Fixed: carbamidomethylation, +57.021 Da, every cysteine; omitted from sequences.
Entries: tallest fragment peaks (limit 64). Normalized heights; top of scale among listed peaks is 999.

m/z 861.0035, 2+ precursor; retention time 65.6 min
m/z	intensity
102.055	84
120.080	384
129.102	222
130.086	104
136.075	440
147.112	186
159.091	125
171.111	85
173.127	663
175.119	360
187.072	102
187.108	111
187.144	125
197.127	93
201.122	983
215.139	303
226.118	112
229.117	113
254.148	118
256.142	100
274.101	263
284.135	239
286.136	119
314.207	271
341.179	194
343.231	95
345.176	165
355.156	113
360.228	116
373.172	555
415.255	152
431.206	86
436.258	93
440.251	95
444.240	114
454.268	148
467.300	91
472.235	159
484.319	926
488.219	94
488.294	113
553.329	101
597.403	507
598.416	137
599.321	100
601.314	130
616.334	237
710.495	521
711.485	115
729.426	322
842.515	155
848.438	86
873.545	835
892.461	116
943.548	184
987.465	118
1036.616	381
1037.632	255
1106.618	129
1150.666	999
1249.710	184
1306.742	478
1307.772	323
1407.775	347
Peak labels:
175.12 y1 +R
484.32 y4 +PVI
597.40 y5 +L
710.50 y6 +I
873.55 y7 +Y
1036.62 y8 +Y
1150.67 y9 +N
1249.71 y10 +V
1306.74 y11 +G
1407.78 y12 +T
201.12 b2 +SL
314.21 b3 +L
415.26 b4 +T
848.44 b8
467.30 y4-17
454.27 b5-18
553.33 b6-18
173.13 a2
187.14 int. LT-28
197.13 int. PV
215.14 int. LT
136.08 immonium Y
Candidates, best first:
  SLLTGVNYYILPVIR (prob. 99%)
Calculated mass: 1719.9923 Da; Error: +0.1 ppm; Matched intensity: 57%; Bond coverage: 11 of 14; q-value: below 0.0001; Observed mass: 1719.992 Da; Residues the ladder does not order: S1-L2, P12-I14

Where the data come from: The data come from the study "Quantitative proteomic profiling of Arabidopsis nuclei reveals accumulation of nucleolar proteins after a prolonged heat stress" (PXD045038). Sampled organism(s): Arabidopsis thaliana. Sample conditions: strain: Col-0; material: seedling nuclei; time: 15-day-old seedlings; medium: MS medium with 1% sucrose; extract: nuclear protein extract. Digestion: trypsin. Instrument | Q Exactive Plus.